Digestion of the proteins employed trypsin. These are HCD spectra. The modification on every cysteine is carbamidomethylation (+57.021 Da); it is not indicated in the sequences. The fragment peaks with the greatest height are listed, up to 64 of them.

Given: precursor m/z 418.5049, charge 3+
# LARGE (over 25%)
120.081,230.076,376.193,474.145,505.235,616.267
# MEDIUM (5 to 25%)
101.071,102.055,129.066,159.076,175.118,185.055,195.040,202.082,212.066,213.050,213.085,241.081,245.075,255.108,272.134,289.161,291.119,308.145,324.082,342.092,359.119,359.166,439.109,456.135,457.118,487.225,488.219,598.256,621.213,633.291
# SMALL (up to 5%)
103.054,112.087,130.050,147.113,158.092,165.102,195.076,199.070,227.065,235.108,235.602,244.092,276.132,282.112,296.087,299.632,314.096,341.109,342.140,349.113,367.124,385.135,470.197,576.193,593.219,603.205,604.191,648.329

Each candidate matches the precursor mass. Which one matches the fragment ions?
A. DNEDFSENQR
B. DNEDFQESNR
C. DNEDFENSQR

DNEDFQESNR, candidate B.

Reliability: 99%
Interpreted peaks:
- Imm-Q, 101.071
- Imm-E, 102.055
- Imm-R-17, 112.087
- Imm-F, 120.081
- y1-17, 158.092
- y1, 175.118
- a2, 202.082
- b2-18, 212.066
- b2-17, 213.050
- int. ED-18, 227.065
- b2, 230.076
- int. NE, 244.092
- int. ED, 245.075
- y2-17, 272.134
- int. FQ, 276.132
- y2, 289.161
- y5-18^2, 308.145
- b3-18, 341.109
- b3-17, 342.092
- b3, 359.119
- y3-17, 359.166
- y3, 376.193
- b4-18, 456.135
- b4-17, 457.118
- b4, 474.145
- y4-18, 487.225
- y4, 505.235
- a5, 593.219
- b5-18, 603.205
- b5-17, 604.191
- y5-17, 616.267
- b5, 621.213
- y5, 633.291